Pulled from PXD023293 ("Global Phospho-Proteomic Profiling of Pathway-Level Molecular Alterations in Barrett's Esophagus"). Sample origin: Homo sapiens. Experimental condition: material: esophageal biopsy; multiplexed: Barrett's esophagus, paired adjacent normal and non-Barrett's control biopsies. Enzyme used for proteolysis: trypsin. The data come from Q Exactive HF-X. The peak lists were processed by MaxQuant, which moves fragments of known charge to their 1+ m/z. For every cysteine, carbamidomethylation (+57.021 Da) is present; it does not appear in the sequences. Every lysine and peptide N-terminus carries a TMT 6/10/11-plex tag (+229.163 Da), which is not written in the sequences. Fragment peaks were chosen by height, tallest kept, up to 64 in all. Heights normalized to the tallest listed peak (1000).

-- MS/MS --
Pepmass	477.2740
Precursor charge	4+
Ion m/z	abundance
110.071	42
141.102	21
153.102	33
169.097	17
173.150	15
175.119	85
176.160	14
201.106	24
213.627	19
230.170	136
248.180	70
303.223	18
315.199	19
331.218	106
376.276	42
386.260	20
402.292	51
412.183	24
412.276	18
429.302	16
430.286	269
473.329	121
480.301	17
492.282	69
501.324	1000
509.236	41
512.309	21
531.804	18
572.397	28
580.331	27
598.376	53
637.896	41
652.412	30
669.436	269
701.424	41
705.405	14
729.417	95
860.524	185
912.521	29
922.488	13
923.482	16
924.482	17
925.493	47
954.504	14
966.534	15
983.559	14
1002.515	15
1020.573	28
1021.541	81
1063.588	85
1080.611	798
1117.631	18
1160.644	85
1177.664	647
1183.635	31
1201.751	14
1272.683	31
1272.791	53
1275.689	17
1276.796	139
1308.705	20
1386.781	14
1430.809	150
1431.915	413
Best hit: TVAPMPPAQDHKR, 99%
Modified residues: only the fixed ones
Theoretical neutral mass: 1905.0660 Da
Bonds covered: 10 of 12
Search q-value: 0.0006
Protein match: Trifunctional purine biosynthetic protein adenosine-3 (GART, P22102)
Species: Homo sapiens
Fragment matches: {"110.071": "Imm-H", "141.102": "AP-CO internal", "169.097": "AP internal", "175.119": "y1", "230.170": "cleaved tag", "303.223": "a1", "331.218": "b1", "402.292": "a2", "412.183": "PAQD internal", "412.276": "b2-H2O", "430.286": "b2", "473.329": "a3", "492.282": "y6++", "501.324": "b3", "509.236": "PPAQD internal", "531.804": "y7-H2O++", "580.331": "y8-H2O++", "598.376": "b4", "652.412": "y3-NH3", "669.436": "y3", "701.424": "a5", "729.417": "b5", "912.521": "y5", "966.534": "y6-NH3", "983.559": "y6", "1063.588": "y7-NH3", "1080.611": "y7", "1160.644": "y8-NH3", "1177.664": "y8", "1308.705": "y9"}